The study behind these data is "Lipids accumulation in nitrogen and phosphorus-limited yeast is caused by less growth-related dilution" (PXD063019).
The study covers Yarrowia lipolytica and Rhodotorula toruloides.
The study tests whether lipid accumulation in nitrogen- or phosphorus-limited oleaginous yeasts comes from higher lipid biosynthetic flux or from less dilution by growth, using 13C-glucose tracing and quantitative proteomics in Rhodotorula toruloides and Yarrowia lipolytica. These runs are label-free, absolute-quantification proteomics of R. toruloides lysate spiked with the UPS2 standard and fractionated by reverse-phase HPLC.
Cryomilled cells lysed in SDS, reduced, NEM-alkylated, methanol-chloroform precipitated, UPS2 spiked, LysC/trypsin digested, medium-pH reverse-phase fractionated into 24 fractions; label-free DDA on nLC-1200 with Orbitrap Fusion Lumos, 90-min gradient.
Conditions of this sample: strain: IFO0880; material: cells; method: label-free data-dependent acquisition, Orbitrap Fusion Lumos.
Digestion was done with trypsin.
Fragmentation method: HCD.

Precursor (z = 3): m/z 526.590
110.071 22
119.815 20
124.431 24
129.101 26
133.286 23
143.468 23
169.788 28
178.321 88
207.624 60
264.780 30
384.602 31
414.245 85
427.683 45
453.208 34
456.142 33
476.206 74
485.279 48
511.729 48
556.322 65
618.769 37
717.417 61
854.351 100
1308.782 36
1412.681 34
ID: (-17.03)-QHAHPQDGPAAAPAAR
Estimated confidence: 0.90
Mods: cyclisation to pyroglutamate on the N-terminus; Chemical formula: C67H100N24O21; Bonds covered: 5 of 15; Measured neutral mass: 1576.748 Da; Residues the ladder does not order: Q1-G8, P13-R16
Annotated peaks:
| m/z | ion |
|---|---|
| 110.071 | Imm-H |
| 207.624 | y4++ |
| 414.245 | y4+ |
| 427.683 | b8++ |
| 476.206 | b9++ |
| 485.279 | y5+ |
| 511.729 | b10++ |
| 556.322 | y6+ |
| 854.351 | b8+ |